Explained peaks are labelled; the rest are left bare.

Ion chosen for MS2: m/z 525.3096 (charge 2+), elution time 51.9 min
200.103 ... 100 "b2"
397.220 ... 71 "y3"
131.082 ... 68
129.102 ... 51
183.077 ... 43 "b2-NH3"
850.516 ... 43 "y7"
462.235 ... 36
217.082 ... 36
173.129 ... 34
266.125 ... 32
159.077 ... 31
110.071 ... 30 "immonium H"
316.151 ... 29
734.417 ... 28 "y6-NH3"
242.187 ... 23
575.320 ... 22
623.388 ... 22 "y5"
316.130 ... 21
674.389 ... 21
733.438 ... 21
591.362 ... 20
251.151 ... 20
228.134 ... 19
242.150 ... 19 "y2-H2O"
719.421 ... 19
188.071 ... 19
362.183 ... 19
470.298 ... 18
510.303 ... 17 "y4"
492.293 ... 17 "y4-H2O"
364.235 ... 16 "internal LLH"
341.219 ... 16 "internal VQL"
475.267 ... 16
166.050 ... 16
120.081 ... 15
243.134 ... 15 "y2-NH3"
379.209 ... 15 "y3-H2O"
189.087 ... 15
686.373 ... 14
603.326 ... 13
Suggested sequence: AQVQLLHQL (0.99)
Formula: C47H80N14O13; Theoretical neutral mass: 1048.6029 Da; Precursor mass error: +1.6 ppm; Intensity explained: 41%; Backbone bonds with an ion: 4 of 8; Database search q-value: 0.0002; From protein: Intermembrane lipid transfer protein VPS13B (VPS13B, Q7Z7G8)

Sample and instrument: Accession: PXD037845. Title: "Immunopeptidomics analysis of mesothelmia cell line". Taxonomy: Homo sapiens. Take into account that no protease digestion was applied to these peptides. Instrument used: Orbitrap Fusion.